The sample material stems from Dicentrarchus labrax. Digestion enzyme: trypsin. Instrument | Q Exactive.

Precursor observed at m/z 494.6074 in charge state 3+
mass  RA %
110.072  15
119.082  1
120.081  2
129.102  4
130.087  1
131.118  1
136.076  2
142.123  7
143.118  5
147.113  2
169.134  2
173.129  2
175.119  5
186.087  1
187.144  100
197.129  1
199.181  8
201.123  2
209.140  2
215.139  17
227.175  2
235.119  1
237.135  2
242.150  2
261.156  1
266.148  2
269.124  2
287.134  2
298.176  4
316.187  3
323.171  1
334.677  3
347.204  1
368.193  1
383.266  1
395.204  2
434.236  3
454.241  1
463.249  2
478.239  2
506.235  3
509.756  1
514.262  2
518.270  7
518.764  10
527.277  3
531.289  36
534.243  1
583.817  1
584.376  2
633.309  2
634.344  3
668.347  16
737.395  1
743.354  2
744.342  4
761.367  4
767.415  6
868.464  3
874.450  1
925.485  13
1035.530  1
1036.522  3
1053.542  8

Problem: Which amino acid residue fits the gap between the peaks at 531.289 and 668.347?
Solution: The gap amounts to 137.058; the matching residue is histidine (H) at residue mass 137.059.

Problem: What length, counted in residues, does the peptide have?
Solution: 14 residues.

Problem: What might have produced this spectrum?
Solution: TITIQGTVHPSATR (99%)

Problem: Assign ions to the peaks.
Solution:
  175.119 y1
  347.204 y3
  434.236 y4
  531.289 y5
  266.148 y5++
  668.347 y6
  334.677 y6++
  767.415 y7
  868.464 y8
  925.485 y9
  463.249 y9++
  1053.542 y10
  527.277 y10++
  583.817 y11++
  634.344 y12++
  215.139 b2
  316.187 b3
  514.262 y5-NH3
  454.241 y9-H2O++
  1035.530 y10-H2O
  1036.522 y10-NH3
  518.270 y10-H2O++
  518.764 y10-NH3++
  197.129 b2-H2O
  298.176 b3-H2O
  187.144 a2
  173.129 int TV-CO
  186.087 int QG
  201.123 int TV
  209.140 int VH-CO
  235.119 int HP
  237.135 int VH
  242.150 int IQ
  269.124 int QGT-H2O
  287.134 int QGT
  395.204 int GTVH
  110.072 imm. H

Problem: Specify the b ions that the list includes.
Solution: b2 and b3.

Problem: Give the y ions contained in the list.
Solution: y1, y3, y4, y5, y6, y7, y8, y9, y10, y11 and y12.

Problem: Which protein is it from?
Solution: Galectin (LOC127362363, A0A8C4DDN3), residues 228 to 241.